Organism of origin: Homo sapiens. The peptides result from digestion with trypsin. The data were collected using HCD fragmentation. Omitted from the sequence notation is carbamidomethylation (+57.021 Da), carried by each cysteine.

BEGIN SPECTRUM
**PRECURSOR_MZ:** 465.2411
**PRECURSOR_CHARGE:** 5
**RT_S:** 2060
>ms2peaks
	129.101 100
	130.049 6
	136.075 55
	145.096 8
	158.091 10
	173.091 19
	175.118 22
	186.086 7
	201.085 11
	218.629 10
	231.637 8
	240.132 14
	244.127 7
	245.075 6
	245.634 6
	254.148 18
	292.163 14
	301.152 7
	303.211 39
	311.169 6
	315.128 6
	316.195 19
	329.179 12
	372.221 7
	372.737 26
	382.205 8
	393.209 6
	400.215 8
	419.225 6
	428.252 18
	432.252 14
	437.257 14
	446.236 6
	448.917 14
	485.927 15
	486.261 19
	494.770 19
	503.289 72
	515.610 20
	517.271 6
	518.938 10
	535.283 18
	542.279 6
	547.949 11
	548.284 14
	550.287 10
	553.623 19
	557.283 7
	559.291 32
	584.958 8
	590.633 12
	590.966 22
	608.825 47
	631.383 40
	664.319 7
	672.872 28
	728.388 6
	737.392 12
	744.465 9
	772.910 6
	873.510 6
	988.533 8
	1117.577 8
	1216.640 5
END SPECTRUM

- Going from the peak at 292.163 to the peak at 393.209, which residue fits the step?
  Spacing 101.046 -> threonine (T), residue mass 101.048.

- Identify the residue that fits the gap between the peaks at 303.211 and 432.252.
  The residue mass of glutamate (E) is 129.043, which matches the gap of 129.041.

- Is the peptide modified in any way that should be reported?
  No, none.

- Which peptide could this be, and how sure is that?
  YKTAAENAEKVEDELKAEKR
Match confidence: 99%
Competing matches: none close

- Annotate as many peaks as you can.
  y4 at 503.289, Imm-Y at 136.075, y10^2+ at 608.825, y5 at 631.383, y2 at 303.211, y9^2+ at 559.291, y11^2+ at 672.872, y6^2+ at 372.737, y1 at 175.118, y13^3+ at 515.610, int(TA) at 173.091, y14^3+ at 553.623, y8^2+ at 494.770, y4-NH3 at 486.261, y5^2+ at 316.195, y7-H2O^2+ at 428.252, b5 at 535.283, y11^3+ at 448.917, y3 at 432.252, b2 at 292.163, y7^2+ at 437.257, int(AEK) at 329.179, y12^2+ at 737.392, int(AE) at 201.085, y9-H2O^2+ at 550.287, y1-NH3 at 158.091, y6 at 744.465, int(TA-CO) at 145.096, y9 at 1117.577, y8 at 988.533, int(KTAA) at 372.221, int(NA) at 186.086, int(TAA) at 244.127, b6 at 664.319, b4-H2O at 446.236, int(AEN) at 315.128, y13^2+ at 772.910, y7 at 873.510, int(AEK-H2O) at 311.169, y12-H2O^2+ at 728.388, b3 at 393.209, b5-H2O at 517.271, int(ED) at 245.075, y10 at 1216.640

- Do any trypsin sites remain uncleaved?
  Total missed: 4 (after K2, K10, K16 and K19).

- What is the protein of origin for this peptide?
  Leucine-rich repeat flightless-interacting protein 2 (LRRFIP2, Q9Y608), residues 661 to 680.